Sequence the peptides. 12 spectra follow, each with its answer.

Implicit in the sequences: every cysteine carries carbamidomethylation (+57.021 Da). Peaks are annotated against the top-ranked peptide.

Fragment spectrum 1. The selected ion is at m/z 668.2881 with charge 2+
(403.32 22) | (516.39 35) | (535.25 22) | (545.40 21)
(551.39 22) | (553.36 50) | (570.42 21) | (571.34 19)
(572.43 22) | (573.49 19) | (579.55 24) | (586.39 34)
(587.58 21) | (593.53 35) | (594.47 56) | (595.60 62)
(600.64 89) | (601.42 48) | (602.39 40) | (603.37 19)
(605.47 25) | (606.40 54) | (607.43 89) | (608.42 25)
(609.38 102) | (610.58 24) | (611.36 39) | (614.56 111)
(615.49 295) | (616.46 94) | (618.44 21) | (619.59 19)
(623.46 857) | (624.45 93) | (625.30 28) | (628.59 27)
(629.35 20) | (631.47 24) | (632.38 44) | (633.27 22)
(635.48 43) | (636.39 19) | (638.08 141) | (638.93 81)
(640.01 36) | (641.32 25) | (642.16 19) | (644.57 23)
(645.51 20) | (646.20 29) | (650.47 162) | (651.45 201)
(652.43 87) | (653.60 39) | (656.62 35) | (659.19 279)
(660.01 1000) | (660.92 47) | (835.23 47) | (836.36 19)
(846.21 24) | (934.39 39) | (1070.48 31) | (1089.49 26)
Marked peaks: y7 = 835.23; y8 = 934.39; b10 = 1070.48; parent-H2O 2+ = 659.19; y7 M+1 = 836.36
Ranked matches:
* VGNMVTTHTECS [0.95]
PTMs: only the fixed ones
Share of listed intensity explained: 8%
Observed mass: 1334.562 Da

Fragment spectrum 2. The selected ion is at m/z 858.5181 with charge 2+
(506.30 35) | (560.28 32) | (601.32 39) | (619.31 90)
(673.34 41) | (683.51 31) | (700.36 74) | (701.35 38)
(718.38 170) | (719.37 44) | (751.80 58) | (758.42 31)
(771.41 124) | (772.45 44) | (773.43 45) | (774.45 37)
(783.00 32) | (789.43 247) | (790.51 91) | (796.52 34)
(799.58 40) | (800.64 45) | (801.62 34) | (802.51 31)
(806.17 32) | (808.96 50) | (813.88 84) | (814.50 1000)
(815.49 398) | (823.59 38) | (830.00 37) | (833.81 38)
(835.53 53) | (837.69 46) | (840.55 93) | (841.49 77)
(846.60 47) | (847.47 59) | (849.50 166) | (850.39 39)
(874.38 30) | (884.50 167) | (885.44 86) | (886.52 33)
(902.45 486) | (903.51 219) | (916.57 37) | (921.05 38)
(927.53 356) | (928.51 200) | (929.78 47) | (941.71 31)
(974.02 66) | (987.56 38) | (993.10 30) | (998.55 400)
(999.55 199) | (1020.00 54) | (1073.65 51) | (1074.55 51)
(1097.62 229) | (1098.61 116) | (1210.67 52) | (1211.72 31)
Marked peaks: y8 = 814.50; y9 = 927.53; y10 = 998.55; y11 = 1097.62; y12 = 1210.67; b4 = 506.30; b5 = 619.31; b6 = 718.38; b7 = 789.43; b8 = 902.45; y8-H2O = 796.52; b5-H2O = 601.32; b7-H2O = 771.41; b8-H2O = 884.50; parent-H2O 2+ = 849.50; b6 M+1 = 719.37; b7 M+1 = 790.51; y8 M+1 = 815.49; b8 M+1 = 903.51; y9 M+1 = 928.51; y11 M+1 = 1098.61; y12 M+1 = 1211.72
Ranked matches:
* LTQYLVALPTGSVILK [0.99]
PTMs: none
Share of listed intensity explained: 69%
Observed mass: 1715.022 Da

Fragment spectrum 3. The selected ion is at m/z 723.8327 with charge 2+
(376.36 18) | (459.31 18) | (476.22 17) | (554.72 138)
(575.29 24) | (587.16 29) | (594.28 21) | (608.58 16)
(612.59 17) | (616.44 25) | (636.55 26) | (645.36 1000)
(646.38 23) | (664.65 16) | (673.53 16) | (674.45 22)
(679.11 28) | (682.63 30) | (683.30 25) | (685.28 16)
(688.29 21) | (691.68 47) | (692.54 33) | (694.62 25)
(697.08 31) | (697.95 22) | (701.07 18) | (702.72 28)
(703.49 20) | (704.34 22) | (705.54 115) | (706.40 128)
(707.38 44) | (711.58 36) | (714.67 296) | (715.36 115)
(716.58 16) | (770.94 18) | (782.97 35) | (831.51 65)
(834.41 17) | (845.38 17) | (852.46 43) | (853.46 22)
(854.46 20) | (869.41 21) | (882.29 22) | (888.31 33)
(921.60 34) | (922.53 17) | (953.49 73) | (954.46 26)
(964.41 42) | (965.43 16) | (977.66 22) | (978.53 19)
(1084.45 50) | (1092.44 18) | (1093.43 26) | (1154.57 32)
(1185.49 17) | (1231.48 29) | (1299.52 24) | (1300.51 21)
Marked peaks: y5 = 575.29; y7 = 852.46; y8 = 953.49; y12 = 1299.52; parent-H2O 2+ = 714.67; y7 M+1 = 853.46; y8 M+1 = 954.46
Ranked matches:
* M[Oxidation]GGTMTNYTEVVK [0.98]
PTMs: oxidation on M1
Share of listed intensity explained: 15%
Observed mass: 1445.651 Da

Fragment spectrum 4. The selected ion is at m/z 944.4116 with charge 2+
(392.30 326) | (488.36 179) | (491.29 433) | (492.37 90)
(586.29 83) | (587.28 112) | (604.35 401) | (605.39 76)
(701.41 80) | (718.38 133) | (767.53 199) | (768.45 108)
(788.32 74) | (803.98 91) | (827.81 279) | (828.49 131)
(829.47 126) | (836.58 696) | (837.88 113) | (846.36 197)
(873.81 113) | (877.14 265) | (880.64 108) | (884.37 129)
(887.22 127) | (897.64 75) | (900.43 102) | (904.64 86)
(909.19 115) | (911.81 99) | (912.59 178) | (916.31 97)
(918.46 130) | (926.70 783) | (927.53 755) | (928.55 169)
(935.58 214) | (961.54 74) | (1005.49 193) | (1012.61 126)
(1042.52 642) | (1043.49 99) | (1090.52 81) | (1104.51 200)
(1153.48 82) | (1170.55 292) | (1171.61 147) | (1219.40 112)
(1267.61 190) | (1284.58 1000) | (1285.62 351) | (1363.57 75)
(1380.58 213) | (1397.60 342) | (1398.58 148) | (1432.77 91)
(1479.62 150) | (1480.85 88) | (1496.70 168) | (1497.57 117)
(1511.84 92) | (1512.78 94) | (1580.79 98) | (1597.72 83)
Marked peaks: y4 = 392.30; y5 = 491.29; y7 = 767.53; y8 = 927.53; y9 = 1042.52; y10 = 1170.55; y11 = 1284.58; y13 = 1511.84; y14 2+ = 836.58; b6 = 718.38; b7 = 846.36; b8 = 961.54; b12 = 1496.70; b13 = 1597.72; b5-H2O = 586.29; b5-NH3 = 587.28; b6-NH3 = 701.41; b9-NH3 = 1104.51; b11-NH3 = 1380.58; b12-NH3 = 1479.62; b13-NH3 = 1580.79; y6 or b5 = 604.35; b11 or y12 = 1397.60; parent-H2O 2+ = 935.58; y5 M+1 = 492.37; y7 M+1 = 768.45; y8 M+1 = 928.55; y9 M+1 = 1043.49; y10 M+1 = 1171.61; y11 M+1 = 1285.62; b12 M+1 = 1497.57; y13 M+1 = 1512.78
Ranked matches:
* SECNLNQDCYIVTGSK [0.99]
PTMs: only the fixed ones
Share of listed intensity explained: 64%
Observed mass: 1886.809 Da

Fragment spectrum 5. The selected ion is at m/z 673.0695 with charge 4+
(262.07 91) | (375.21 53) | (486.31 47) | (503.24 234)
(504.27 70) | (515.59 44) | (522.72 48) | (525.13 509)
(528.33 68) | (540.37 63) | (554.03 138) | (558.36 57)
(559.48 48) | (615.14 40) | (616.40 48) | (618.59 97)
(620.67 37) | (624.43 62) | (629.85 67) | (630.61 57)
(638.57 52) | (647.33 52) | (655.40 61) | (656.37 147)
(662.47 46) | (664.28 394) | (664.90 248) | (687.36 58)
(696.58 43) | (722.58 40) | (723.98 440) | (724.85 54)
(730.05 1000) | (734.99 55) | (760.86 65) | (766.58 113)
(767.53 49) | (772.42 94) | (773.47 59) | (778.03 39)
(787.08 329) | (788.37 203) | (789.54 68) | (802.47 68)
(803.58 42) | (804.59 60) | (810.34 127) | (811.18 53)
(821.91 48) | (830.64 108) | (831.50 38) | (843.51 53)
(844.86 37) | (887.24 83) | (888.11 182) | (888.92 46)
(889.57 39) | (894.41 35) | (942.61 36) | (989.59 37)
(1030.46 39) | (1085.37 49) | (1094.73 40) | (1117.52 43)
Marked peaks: y9 = 989.59; y15 2+ = 787.08; y15 3+ = 525.13; y16 2+ = 830.64; y16 3+ = 554.03; y17 2+ = 888.11; y21 3+ = 730.05; y22 3+ = 772.42; b2 = 262.07; b3 = 375.21; b4 = 503.24; b6 = 687.36; b7 = 802.47; b9 = 1030.46; b10 = 1117.52; y22-H2O 3+ = 766.58; y23 3+ or b22 3+ = 810.34; b7 M+1 = 803.58
Ranked matches:
* FNIQPSDLDSPQGEGDIKEDDKGGK [0.90]
PTMs: none
Share of listed intensity explained: 48%
Protein match: FYN-binding protein (A0A8W8JQ02)
Observed mass: 2688.249 Da

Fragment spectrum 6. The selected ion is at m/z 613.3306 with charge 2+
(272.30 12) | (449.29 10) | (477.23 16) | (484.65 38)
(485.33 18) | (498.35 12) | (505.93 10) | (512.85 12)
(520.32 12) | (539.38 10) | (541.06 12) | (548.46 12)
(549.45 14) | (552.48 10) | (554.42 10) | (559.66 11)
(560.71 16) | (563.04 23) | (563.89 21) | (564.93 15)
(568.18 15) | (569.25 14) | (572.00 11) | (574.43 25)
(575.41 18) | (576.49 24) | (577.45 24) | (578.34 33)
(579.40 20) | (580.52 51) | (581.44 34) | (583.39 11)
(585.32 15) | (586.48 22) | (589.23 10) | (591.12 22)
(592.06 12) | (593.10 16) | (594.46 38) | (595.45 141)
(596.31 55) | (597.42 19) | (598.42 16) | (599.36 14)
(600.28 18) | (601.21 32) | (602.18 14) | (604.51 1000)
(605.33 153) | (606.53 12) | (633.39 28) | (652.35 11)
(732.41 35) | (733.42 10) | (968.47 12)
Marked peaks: y8 = 732.41; parent-H2O 2+ = 604.51; y8 M+1 = 733.42
Ranked matches:
* QEHVVGSLATGK [0.90]
PTMs: none
Share of listed intensity explained: 46%
Observed mass: 1224.647 Da

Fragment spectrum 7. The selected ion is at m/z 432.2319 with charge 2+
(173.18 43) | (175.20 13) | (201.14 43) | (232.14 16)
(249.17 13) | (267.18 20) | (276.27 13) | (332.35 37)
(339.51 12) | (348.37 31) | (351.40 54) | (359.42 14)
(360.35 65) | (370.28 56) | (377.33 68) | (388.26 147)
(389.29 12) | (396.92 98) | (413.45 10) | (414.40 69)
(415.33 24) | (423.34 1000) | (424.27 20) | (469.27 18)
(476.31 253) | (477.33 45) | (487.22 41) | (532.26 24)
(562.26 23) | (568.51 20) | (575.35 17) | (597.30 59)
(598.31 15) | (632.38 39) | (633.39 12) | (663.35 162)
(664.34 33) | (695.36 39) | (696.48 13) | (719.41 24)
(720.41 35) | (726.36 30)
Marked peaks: y3 = 377.33; y4 = 476.31; y6 = 632.38; y7 = 719.41; b5 = 388.26; b6 = 487.22; b5-H2O = 370.28; parent-H2O 2+ = 423.34; b5 M+1 = 389.29; y4 M+1 = 477.33; y6 M+1 = 633.39
Ranked matches:
* SGSGVVTTR [0.99]
PTMs: none
Share of listed intensity explained: 61%
Observed mass: 862.449 Da

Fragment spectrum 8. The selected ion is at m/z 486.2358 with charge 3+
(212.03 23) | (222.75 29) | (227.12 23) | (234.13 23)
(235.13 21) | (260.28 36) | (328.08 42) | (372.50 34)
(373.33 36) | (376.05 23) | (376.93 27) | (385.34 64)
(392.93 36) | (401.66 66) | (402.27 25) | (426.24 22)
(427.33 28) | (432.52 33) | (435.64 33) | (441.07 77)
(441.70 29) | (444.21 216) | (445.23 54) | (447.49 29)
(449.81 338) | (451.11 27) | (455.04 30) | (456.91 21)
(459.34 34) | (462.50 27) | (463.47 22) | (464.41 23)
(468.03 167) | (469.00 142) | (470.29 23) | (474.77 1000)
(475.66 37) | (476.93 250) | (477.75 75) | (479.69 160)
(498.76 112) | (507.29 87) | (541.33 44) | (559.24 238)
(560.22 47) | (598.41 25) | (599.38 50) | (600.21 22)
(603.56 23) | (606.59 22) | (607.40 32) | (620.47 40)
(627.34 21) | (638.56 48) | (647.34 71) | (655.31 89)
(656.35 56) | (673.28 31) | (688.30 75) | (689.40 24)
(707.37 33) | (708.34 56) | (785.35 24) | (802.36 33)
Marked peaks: y2 = 234.13; y5 = 559.24; y6 = 688.30; y7 = 802.36; y7 2+ = 401.66; b6 = 655.31; b8 2+ = 449.81; b4 or y4 = 444.21; b9 2+ or y9 2+ = 507.29; y5 M+1 = 560.22; y6 M+1 = 689.40
Ranked matches:
* KEDAPNNEDPLSK [0.99]
PTMs: none
Share of listed intensity explained: 26%
Observed mass: 1455.686 Da

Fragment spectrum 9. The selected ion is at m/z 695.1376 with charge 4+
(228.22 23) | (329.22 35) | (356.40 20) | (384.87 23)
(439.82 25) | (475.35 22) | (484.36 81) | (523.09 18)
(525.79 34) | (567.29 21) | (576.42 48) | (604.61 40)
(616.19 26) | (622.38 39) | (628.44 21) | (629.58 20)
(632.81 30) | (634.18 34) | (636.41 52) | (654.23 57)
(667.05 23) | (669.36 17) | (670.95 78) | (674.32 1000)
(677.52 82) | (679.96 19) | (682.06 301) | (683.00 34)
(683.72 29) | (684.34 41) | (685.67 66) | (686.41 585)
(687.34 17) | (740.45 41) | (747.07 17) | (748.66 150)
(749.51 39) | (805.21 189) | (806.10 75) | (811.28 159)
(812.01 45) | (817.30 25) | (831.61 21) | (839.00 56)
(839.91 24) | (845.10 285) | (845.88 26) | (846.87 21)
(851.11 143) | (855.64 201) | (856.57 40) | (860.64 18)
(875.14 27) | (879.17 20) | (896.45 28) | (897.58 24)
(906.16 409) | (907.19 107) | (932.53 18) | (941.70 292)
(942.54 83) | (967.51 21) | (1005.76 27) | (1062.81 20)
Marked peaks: y13 2+ = 748.66; y14 2+ = 805.21; y15 2+ = 855.64; y16 2+ = 906.16; y17 2+ = 941.70; y18 2+ = 1005.76; y24 3+ = 851.11; b2 = 228.22; b3 = 329.22; b6 = 654.23; b9 = 896.45; b10 = 967.51; b10 2+ = 484.36; y23-H2O 3+ = 811.28; b6-H2O = 636.41
Ranked matches:
* VQTPDLGGQATTLEVIQAIIEDIKPK [0.90]
PTMs: none
Share of listed intensity explained: 33%
Observed mass: 2776.521 Da

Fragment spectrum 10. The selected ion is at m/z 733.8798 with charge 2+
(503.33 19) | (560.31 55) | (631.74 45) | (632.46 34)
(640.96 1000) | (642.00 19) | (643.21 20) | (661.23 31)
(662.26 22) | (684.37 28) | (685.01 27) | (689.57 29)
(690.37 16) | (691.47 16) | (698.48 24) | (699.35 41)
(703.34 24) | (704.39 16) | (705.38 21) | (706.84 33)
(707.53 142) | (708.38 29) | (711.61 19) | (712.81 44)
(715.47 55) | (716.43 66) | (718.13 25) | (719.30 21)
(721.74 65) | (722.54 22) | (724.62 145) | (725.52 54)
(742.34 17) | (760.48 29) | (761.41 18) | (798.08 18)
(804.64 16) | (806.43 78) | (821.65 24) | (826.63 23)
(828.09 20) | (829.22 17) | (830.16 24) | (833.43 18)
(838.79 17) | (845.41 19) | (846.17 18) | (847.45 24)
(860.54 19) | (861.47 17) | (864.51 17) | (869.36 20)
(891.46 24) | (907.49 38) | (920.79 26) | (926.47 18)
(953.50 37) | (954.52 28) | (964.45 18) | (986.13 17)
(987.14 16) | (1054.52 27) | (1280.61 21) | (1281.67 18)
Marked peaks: y4 = 503.33; y5 = 560.31; y6 = 707.53; y7 = 806.43; y8 = 953.50; y9 = 1054.52; y11 = 1280.61; y11 2+ = 640.96; y12 2+ = 684.37; b6 = 661.23; b7 = 760.48; b8 = 907.49; parent-H2O 2+ = 724.62; y6 M+1 = 708.38; b7 M+1 = 761.41; y8 M+1 = 954.52; y11 M+1 = 1281.67
Ranked matches:
* VSPETFVFGNIEK [0.99]
PTMs: none
Share of listed intensity explained: 59%
Observed mass: 1465.745 Da

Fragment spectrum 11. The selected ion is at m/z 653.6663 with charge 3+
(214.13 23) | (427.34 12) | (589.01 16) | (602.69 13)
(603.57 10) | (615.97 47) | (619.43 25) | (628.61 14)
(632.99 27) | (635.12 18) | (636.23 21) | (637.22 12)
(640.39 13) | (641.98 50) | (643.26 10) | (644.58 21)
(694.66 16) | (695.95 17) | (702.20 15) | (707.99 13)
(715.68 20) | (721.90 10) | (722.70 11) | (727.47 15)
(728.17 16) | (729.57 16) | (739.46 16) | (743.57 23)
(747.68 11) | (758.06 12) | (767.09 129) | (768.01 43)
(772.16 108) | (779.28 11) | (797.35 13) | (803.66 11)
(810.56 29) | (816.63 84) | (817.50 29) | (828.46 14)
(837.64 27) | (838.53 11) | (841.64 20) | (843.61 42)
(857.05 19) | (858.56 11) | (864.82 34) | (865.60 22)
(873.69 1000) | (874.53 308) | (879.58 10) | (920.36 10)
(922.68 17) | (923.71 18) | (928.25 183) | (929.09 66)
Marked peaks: y13 2+ = 767.09; y14 2+ = 816.63; y15 2+ = 873.69; y16 3+ = 615.97; b2 = 214.13
Ranked matches:
* NVNVEQAFLVLAHMMDK [0.90]
PTMs: none
Share of listed intensity explained: 46%
Observed mass: 1957.977 Da

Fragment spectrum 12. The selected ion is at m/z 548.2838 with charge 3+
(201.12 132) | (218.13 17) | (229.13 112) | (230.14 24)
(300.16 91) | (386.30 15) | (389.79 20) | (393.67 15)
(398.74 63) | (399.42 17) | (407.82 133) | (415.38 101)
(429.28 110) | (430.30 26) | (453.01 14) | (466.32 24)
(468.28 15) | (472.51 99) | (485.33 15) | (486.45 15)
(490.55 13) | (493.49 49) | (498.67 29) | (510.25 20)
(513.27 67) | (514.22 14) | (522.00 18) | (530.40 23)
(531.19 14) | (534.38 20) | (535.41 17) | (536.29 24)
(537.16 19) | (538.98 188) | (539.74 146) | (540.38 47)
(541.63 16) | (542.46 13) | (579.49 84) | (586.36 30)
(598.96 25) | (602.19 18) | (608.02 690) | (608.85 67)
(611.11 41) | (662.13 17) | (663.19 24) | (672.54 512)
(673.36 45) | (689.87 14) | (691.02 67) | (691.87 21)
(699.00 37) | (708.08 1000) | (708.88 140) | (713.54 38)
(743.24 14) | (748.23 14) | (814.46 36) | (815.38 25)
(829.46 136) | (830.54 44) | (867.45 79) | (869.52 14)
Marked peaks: y8 = 829.46; y8 2+ = 415.38; y9 2+ = 493.49; y11 2+ = 579.49; y12 2+ = 608.02; y13 2+ = 672.54; y14 2+ = 708.08; y14 3+ = 472.51; b2 = 229.13; b3 = 300.16; b4 = 429.28; b8 = 814.46; b8 2+ = 407.82; b14 2+ = 713.54; a2 or y2-NH3 = 201.12; b4 M+1 = 430.30; y8 M+1 = 830.54
Ranked matches:
* DLAEGATRPGITQDAK [0.99]
PTMs: none
Share of listed intensity explained: 67%
Observed mass: 1641.830 Da

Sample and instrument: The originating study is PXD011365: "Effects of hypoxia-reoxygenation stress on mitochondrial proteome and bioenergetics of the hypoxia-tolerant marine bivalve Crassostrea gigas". Sample origin: Magallana gigas. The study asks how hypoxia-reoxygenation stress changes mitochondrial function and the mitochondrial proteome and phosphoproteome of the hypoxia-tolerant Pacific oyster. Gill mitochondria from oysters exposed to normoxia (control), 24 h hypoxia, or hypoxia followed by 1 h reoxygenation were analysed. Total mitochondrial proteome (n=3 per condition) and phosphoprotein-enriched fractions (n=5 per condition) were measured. The protease here was trypsin. Fragment tolerance: 0.5 m/z.